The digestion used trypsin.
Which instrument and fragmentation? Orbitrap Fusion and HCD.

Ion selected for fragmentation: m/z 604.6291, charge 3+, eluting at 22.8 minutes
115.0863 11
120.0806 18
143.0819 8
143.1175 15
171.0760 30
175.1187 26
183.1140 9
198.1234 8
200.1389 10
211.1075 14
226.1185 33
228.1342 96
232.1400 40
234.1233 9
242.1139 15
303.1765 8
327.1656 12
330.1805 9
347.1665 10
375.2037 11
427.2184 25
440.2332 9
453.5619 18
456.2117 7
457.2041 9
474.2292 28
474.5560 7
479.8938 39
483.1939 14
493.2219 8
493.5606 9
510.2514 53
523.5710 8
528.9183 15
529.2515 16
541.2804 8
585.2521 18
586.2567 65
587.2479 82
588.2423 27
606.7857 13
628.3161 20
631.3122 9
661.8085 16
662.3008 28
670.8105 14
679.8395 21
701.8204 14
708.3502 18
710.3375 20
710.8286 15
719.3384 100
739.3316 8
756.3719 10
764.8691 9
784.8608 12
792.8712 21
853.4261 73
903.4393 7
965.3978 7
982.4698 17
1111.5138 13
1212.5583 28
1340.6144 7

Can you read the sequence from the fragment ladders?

The precursor, m/z 604.6291 with charge state 3+, has neutral mass 1810.865 Da.

y ions, from the C-terminus, starting at water plus a proton (19.018):
y1 175.1187: +156.1009 = R
y2 303.1765: +128.0578 = Q
y3 440.2332: +137.0567 = H
y4 541.2804: +101.0472 = T
y5 628.3161: +87.0357 = S
y6 756.3719: +128.0558 = Q
y7 853.4261: +97.0542 = P
y8 982.4698: +129.0437 = E
y9 1111.5138: +129.0440 = E
y10 1212.5583: +101.0445 = T
y11 1340.6144: +128.0561 = Q
Between the last y ion and the whole peptide (MH+): 471.26 = residues left unassigned

From the N-terminus, the b series, with one proton (1.007) as its origin:
b2 228.1342: +227.1269 = a gap consistent with A + R, or L/I + N, or Q + V
b3 375.2037: +147.0695 = F

Across the two ladders, b 375.2037 to the complement of y 1340.6144: 97.06 = P

Together the steps give {227.1269}FPQTEEPQSTHQR, with each open stretch written as its mass.

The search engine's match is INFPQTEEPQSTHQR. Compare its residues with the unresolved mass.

Gap 227.1269 -> IN (227.127)
Total: 1810.860 Da calculated, 1810.865 Da from the precursor.

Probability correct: 0.99
Peak labels:
y12^2 719.3384
b2 228.1342
y7 853.4261
y12^3 479.8938
PQ internal 226.1185
y10 1212.5583
y11-17^2 662.3008
y1 175.1187
y7^2 427.2184
y13^2 792.8712
y5 628.3161
y12-18^2 710.3375
imm. F 120.0806
PQTEE internal 585.2521
y8 982.4698
y11-18^2 661.8085
y13^3 M+1 529.2515
y12-17^2 710.8286
y13^3 528.9183
y11^2 670.8105
b2-17 211.1075
y10^2 606.7857
y9 1111.5138
PQT internal 327.1656
b3 375.2037
a2 200.1389
y6 756.3719
y3 440.2332
PQ-28 internal 198.1234
y2 303.1765
y4 541.2804
PQTE internal 456.2117
y11 1340.6144